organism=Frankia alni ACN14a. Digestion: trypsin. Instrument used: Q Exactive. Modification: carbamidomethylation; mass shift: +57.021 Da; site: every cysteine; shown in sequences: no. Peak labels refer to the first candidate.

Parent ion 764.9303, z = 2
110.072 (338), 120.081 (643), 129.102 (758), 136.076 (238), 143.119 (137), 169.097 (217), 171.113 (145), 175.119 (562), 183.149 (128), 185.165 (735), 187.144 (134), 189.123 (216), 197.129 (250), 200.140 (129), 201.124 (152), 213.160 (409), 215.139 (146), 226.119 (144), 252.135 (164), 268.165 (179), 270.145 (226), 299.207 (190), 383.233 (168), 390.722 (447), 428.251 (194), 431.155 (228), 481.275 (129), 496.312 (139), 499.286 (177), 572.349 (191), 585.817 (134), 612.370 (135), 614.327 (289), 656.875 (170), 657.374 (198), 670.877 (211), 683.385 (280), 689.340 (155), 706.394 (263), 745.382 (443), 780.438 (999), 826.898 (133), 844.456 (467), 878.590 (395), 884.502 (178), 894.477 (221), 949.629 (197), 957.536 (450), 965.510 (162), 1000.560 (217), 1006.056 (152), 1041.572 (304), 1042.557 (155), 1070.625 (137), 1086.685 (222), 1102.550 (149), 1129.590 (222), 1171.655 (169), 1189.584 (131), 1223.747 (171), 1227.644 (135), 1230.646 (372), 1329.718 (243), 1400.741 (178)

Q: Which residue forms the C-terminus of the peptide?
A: Valine (V).

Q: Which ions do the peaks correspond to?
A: 189.123 [y2 +AV]; 1000.560 [y9]; 1129.590 [y10 +E]; 1230.646 [y11 +T]; 1329.718 [y12 +V]; 1400.741 [y13 +A]; 200.140 [b2 +KA]; 299.207 [b3 +V]; 585.817 [b10(2+)]; 1227.644 [b11 +G]; 614.327 [b11(2+)]; 670.877 [b12(2+) +I]; 706.394 [b13(2+) +A]; 171.113 [y2-H2O]; 383.233 [b4-NH3]

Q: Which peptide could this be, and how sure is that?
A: KAVTEAWREVGIAV
Confidence in the match: 0.99
Competing matches: none

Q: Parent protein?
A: Neutral metalloproteinase (FRAAL4610, Q0RGY3), residues 355 to 368.

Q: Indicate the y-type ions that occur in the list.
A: y2, y9, y10, y11, y12 and y13.

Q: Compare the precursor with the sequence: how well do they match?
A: By calculation the m/z is 764.9277, which means an error of +3.3 ppm.